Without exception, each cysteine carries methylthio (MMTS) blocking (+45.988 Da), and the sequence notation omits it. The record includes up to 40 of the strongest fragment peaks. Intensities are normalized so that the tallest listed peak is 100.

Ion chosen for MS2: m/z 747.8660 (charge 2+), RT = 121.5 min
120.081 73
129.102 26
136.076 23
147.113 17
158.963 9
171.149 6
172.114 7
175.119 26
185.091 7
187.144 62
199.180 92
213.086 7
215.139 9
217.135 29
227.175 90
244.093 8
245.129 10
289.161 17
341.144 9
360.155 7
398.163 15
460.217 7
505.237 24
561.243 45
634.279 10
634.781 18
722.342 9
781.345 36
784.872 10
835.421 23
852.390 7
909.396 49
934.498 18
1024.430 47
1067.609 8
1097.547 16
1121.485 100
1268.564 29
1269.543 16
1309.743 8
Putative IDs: {"LIFPDGAFESENR": "99%"}
Mods: none; Molecular formula: C67H99N17O22; Precursor mass error: +1.6 ppm; Explained intensity: 72%; Bonds covered: 10 of 12; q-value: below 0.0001; Protein match: Synchronized import protein 1 (SYO1, Q07395); Protein's organism: Saccharomyces cerevisiae; Order taken from the database: S10-E11
Annotation: {"120.08": "F immonium", "175.12": "y1", "185.09": "int PD-CO", "199.18": "a2", "213.09": "int PD", "217.14": "int FP-CO", "227.18": "b2", "244.09": "int EN", "245.13": "int FP", "289.16": "y2", "341.14": "int PDGA", "360.16": "int FPD", "505.24": "y4", "561.24": "y10++", "634.28": "y5", "634.78": "y11++", "781.35": "y6", "852.39": "y7", "909.40": "y8", "1024.43": "y9", "1121.49": "y10", "1268.56": "y11"}

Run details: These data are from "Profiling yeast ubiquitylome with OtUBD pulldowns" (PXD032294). Origin (species): Saccharomyces cerevisiae. Sample conditions: material: whole cell lysate, affinity pulldown eluate; medium: YPD; time: mid-exponential phase. The proteins had been digested by trypsin. Spectra were acquired on Q Exactive.